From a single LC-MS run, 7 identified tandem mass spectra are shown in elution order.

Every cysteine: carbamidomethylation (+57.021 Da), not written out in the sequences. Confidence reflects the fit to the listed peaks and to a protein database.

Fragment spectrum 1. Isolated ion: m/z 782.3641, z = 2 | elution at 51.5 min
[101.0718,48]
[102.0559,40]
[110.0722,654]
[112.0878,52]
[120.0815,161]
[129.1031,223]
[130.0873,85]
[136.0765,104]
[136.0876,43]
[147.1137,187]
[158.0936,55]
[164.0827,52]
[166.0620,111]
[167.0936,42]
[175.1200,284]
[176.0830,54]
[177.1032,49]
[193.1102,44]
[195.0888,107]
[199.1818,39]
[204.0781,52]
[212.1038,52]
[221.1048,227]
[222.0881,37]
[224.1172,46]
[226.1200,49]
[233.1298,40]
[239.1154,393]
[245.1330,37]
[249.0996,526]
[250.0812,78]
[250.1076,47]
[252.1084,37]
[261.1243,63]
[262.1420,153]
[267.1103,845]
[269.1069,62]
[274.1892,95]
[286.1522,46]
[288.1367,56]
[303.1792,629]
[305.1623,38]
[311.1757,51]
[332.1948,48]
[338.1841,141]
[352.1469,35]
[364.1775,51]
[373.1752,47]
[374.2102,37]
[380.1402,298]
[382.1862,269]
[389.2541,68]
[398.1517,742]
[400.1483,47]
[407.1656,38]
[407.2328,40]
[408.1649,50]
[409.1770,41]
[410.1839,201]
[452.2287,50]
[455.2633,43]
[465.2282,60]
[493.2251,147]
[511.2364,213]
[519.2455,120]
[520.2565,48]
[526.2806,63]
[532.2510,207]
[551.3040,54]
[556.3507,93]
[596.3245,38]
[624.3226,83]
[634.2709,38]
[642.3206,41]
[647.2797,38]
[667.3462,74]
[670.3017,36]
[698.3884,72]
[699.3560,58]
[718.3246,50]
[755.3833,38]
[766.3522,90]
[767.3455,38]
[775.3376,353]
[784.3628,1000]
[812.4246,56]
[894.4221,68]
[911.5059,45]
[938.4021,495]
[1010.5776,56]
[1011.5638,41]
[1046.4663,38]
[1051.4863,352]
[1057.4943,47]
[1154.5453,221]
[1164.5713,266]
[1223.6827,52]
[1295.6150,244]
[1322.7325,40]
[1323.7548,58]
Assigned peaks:
ion	m/z
E immonium	102.0559
H immonium	110.0722
F immonium	120.0815
y1-H2O	129.1031
y1-NH3	130.0873
Y immonium	136.0765
y1	147.1137
y2	262.1420
y3-H2O	373.1752
a4	382.1862
b4	410.1839
y5	519.2455
y6	634.2709
b6	670.3017
b7-NH3	766.3522
y8	894.4221
y9	1057.4943
y10	1154.5453
Peptide: ASNHPYLFDGAEDK, firm
Further peaks fit a co-eluting peptide: EHMLLYGADNDQR, 2+, precursor 781.36. Ions: y1 175.1200, b2 267.1103, y2 303.1792, b3 398.1517, b4 511.2364, y4 532.2510, b5 624.3226, y5 647.2797, y7 775.3376, y8 938.4021, y9 1051.4863, y10 1164.5713, y11 1295.6150

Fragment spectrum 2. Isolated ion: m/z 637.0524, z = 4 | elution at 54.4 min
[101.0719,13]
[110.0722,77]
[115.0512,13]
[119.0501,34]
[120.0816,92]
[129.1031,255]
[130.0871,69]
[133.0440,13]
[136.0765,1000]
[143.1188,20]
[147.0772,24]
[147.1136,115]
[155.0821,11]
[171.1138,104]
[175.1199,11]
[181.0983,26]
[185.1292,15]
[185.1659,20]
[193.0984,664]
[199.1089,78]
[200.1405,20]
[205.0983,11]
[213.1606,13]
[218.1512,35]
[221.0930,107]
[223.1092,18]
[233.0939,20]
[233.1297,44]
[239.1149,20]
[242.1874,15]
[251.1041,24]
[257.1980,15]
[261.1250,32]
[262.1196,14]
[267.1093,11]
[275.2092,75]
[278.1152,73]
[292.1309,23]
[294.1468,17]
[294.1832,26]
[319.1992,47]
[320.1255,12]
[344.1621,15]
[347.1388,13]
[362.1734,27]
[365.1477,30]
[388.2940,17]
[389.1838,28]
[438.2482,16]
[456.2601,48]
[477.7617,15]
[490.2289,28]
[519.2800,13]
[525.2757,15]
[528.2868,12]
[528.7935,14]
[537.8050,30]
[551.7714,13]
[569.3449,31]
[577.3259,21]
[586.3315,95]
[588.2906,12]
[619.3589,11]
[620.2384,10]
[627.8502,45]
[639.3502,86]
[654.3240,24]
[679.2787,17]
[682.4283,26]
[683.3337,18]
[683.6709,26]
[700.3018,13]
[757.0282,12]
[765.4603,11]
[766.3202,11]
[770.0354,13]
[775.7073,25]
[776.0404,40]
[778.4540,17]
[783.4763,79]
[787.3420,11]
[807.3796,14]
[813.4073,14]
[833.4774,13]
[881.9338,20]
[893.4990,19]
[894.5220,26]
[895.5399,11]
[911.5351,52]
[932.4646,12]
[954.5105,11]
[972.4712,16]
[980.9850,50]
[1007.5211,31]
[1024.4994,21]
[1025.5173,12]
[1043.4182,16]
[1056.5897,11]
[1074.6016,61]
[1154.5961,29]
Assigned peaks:
ion	m/z
H immonium	110.0722
internal GG	115.0512
F immonium	120.0816
y1-H2O	129.1031
y1-NH3	130.0871
Y immonium	136.0765
y1	147.1136
a2	193.0984
b2	221.0930
internal YS-CO	223.1092
internal YS-H2O	233.0939
internal TH	239.1149
internal IK	242.1874
internal YS	251.1041
y2-H2O	257.1980
internal FN	262.1196
y2	275.2092
b3	278.1152
internal GGYS	365.1477
y3	388.2940
y14³⁺	588.2906
y16³⁺	654.3240
internal PTHNND	679.2787
y17³⁺	683.3337
y17³⁺ isotope	683.6709
y20³⁺	775.7073
y20³⁺ isotope	776.0404
y6	778.4540
y13²⁺	813.4073
y14²⁺	881.9338
y15²⁺	932.4646
y16-NH3²⁺	972.4712
y16²⁺	980.9850
y8	1007.5211
y17²⁺	1024.4994
y9	1154.5961
Peptide: GYGGYSPTHNNDKFNDENFIKK, firm
Further peaks fit a co-eluting peptide: TPYQTLLHTAK, 2+, precursor 636.85. Ions: b2 199.1089, y2 218.1512, y3 319.1992, b3 362.1734, y4 456.2601, b4 490.2289, y5 569.3449, y6 682.4283, y7 783.4763, y8 911.5351, b8 954.5105, y9 1074.6016

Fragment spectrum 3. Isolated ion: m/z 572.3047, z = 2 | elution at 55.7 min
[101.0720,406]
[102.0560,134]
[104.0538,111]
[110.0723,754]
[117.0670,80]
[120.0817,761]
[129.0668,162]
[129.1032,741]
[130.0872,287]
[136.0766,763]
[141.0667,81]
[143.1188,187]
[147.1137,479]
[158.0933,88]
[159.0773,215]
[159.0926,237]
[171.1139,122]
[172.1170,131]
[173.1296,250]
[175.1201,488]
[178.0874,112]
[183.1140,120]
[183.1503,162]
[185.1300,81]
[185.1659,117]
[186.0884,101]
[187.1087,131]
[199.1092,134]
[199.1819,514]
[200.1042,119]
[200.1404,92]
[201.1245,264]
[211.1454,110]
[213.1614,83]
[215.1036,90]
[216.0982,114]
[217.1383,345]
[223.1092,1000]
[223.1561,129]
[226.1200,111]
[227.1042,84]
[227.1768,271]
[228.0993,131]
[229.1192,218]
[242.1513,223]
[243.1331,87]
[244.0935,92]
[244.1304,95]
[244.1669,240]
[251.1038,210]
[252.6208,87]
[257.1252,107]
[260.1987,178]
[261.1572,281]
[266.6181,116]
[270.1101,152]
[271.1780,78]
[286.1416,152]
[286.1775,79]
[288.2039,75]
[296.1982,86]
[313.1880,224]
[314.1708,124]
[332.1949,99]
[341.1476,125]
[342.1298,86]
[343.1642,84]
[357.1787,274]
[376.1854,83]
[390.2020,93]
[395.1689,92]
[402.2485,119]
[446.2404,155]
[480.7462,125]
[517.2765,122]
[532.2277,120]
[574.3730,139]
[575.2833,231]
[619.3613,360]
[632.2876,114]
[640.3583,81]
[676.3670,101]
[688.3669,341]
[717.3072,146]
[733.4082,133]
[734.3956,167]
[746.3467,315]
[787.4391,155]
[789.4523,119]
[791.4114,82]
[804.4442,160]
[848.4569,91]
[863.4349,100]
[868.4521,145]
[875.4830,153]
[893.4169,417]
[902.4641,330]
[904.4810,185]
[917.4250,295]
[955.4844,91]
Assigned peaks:
ion	m/z
a2	101.0720
E immonium	102.0560
b2	129.0668
y1-H2O	129.1032
y1-NH3	130.0872
y1	147.1137
b3	242.1513
y2-NH3	244.1304
y2	261.1572
y3	332.1949
b4	357.1787
y4	446.2404
y5	575.2833
y6	688.3669
y7	787.4391
y8	902.4641
Peptide: AGIDVIENANK, firm

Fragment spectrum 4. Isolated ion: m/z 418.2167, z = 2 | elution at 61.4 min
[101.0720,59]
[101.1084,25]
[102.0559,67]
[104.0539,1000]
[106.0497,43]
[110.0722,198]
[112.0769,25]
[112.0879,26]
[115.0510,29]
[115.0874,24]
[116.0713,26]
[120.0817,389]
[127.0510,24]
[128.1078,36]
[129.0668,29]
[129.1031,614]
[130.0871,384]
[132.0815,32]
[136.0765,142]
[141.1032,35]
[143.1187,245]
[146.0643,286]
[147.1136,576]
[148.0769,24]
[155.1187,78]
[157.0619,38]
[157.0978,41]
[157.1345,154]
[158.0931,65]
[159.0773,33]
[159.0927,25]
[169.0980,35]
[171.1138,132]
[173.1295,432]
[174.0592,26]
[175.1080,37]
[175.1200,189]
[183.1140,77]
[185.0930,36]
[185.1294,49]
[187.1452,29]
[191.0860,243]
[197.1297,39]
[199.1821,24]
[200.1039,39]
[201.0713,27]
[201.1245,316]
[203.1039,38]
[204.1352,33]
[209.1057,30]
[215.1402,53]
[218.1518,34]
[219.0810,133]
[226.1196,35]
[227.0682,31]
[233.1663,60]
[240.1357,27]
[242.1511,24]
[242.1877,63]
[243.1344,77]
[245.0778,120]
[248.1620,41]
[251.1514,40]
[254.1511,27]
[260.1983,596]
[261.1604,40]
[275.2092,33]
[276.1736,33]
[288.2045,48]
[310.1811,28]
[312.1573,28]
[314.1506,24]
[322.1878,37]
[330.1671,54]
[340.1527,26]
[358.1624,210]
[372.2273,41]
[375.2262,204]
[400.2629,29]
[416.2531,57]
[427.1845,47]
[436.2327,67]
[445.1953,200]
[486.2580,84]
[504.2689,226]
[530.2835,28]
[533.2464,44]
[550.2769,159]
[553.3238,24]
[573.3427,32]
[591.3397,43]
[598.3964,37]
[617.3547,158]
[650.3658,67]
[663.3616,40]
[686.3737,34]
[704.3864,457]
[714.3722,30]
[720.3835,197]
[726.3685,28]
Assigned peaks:
ion	m/z
K immonium	101.1084
E immonium	102.0559
M immonium	104.0539
y1-H2O	129.1031
y1-NH3	130.0871
y1	147.1136
a2	191.0860
b2-H2O	201.0713
b2	219.0810
y2-H2O	242.1877
y2	260.1983
internal SIE-H2O	312.1573
internal SIE	330.1671
internal IED-H2O	340.1527
internal IED	358.1624
y3	375.2262
internal SIED	445.1953
y4-H2O	486.2580
y4	504.2689
y5	617.3547
y6-H2O	686.3737
y6	704.3864
Peptide: MSIEDLK, firm
Further peaks fit a co-eluting peptide: IGINGFGR, 2+, precursor 417.24. Ions: b2 171.1138, y1 175.1200, y4 436.2327, y5 550.2769, y6 663.3616, y7 720.3835

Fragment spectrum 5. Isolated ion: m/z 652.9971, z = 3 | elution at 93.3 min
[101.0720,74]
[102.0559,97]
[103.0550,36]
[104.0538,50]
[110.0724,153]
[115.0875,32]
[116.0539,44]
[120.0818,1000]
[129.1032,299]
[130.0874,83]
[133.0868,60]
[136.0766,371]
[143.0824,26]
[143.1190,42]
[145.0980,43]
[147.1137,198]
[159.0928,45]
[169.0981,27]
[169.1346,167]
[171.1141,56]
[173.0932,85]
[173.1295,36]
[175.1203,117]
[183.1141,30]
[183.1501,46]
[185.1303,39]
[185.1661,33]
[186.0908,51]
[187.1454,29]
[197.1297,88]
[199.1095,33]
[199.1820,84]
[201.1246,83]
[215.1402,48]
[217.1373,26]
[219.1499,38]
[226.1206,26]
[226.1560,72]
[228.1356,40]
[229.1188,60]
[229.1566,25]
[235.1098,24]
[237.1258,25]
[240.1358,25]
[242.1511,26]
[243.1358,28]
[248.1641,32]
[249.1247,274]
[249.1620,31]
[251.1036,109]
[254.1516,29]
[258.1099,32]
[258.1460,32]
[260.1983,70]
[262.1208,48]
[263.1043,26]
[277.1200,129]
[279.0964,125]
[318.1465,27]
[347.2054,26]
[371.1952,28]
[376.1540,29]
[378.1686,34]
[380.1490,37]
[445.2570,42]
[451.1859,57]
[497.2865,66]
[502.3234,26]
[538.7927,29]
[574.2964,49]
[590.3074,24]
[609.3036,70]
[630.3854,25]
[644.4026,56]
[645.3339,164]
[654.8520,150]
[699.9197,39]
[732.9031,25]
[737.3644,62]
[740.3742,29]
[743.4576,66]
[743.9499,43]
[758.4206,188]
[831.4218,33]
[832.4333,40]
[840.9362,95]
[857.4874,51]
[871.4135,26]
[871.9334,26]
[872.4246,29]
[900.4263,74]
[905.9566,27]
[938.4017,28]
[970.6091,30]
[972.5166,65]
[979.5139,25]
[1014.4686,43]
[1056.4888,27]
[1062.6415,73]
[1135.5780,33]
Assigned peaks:
ion	m/z
Q immonium	101.0720
E immonium	102.0559
H immonium	110.0724
F immonium	120.0818
y1-H2O	129.1032
y1-NH3	130.0874
y1	147.1137
y3²⁺	187.1454
a2	249.1247
y2	260.1983
b2	277.1200
internal IQE	371.1952
y4	502.3234
y5	630.3854
y12²⁺	732.9031
y14²⁺	840.9362
Peptide: FESENNEHQVIQELLK, firm

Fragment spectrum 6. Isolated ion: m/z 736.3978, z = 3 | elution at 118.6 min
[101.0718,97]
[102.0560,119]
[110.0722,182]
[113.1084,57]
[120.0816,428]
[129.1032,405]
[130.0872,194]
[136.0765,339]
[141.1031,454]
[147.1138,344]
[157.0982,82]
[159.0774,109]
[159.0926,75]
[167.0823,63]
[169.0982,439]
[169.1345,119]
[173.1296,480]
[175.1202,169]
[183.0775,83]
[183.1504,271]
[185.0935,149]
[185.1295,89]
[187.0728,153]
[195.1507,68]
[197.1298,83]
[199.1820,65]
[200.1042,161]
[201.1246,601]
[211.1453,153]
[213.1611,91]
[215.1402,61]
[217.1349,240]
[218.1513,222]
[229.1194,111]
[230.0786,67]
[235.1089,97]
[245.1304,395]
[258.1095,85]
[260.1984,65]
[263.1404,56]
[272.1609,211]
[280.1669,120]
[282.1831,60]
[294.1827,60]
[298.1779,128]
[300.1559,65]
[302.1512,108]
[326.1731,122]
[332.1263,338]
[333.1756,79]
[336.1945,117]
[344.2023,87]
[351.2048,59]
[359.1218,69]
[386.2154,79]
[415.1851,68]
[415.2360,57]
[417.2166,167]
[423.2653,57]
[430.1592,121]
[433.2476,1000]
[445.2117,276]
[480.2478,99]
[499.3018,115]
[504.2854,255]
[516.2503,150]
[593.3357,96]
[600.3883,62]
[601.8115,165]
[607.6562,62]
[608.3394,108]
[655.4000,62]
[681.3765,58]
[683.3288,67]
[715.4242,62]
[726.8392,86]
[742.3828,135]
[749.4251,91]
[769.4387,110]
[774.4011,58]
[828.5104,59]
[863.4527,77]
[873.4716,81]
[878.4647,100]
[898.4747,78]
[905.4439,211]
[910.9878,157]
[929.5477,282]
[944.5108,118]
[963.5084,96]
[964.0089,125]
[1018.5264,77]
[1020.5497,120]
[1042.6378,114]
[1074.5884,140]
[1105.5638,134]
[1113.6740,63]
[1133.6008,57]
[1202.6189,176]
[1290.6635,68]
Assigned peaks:
ion	m/z
Q immonium	101.0718
E immonium	102.0560
H immonium	110.0722
F immonium	120.0816
y1-H2O	129.1032
y1-NH3	130.0872
a2	141.1031
y1	147.1138
b2	169.0982
y2-NH3	201.1246
y2	218.1513
internal PLS-H2O	280.1669
b3	282.1831
internal PLS	298.1779
internal EPV	326.1731
y3	333.1756
b4-H2O	351.2048
y4	480.2478
y5	593.3357
y7	749.4251
y16²⁺	863.4527
y8	878.4647
y17-H2O²⁺	910.9878
y18²⁺	963.5084
y18²⁺ isotope	964.0089
y10	1074.5884
b11	1133.6008
y12	1290.6635
Peptide: APLSLLQGHSEPVEGVIFDAK, firm

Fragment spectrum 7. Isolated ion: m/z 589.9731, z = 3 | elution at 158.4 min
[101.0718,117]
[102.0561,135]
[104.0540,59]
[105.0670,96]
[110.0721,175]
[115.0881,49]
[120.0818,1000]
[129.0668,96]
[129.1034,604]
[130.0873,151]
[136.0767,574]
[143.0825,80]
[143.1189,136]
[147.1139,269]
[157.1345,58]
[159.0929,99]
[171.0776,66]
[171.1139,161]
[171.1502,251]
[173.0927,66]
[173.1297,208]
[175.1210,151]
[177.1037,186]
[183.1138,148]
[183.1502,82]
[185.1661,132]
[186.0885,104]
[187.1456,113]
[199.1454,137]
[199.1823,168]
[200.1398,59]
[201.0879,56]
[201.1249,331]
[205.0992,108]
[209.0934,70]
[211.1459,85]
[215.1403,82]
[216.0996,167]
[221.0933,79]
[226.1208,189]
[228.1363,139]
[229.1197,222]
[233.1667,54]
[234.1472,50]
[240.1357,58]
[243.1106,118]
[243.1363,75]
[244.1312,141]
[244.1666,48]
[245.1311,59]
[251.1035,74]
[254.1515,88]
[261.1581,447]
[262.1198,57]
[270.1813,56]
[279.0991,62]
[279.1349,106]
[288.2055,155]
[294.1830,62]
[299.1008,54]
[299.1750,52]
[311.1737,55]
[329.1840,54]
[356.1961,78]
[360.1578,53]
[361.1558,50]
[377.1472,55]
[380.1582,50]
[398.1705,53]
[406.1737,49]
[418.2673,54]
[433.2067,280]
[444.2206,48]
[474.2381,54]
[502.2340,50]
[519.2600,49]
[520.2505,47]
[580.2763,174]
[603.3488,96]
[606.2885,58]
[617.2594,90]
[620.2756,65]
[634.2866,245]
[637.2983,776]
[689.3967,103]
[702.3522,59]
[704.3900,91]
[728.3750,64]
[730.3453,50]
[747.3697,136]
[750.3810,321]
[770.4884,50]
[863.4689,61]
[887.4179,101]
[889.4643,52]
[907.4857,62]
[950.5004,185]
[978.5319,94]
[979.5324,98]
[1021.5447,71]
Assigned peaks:
ion	m/z
internal GA-CO	101.0718
F immonium	120.0818
internal GA	129.0668
y1-H2O	129.1034
y1-NH3	130.0873
Y immonium	136.0767
internal LG-CO	143.1189
y1	147.1139
internal LG	171.1139
internal GF-CO	177.1037
internal AN	186.0885
internal NL-CO	200.1398
a2	201.1249
internal GF	205.0992
internal YG	221.0933
internal NL	228.1363
b2	229.1197
internal GAN	243.1106
y2-NH3	244.1312
internal DY-CO	251.1035
y2	261.1581
internal GFG	262.1198
internal DY	279.0991
internal ANL	299.1750
internal GANL	356.1961
internal GFGD	377.1472
internal YGAN	406.1737
y4	433.2067
b5-H2O	502.2340
y5	580.2763
a6	606.2885
b6-NH3	617.2594
y6-NH3	620.2756
b6	634.2866
y6	637.2983
b7-NH3	730.3453
b7	747.3697
y7	750.3810
y8	863.4689
y9	950.5004
y10	1021.5447
Peptide: LDYGANLASLLGFGDNK, firm

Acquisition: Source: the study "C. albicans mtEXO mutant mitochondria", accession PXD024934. Taxon: Candida albicans. Sample conditions: material: isolated mitochondria; extract: FASP trypsin digest. Proteolysis was carried out with trypsin. Tandem mass spectra were obtained on LTQ Orbitrap Elite by means of HCD fragmentation.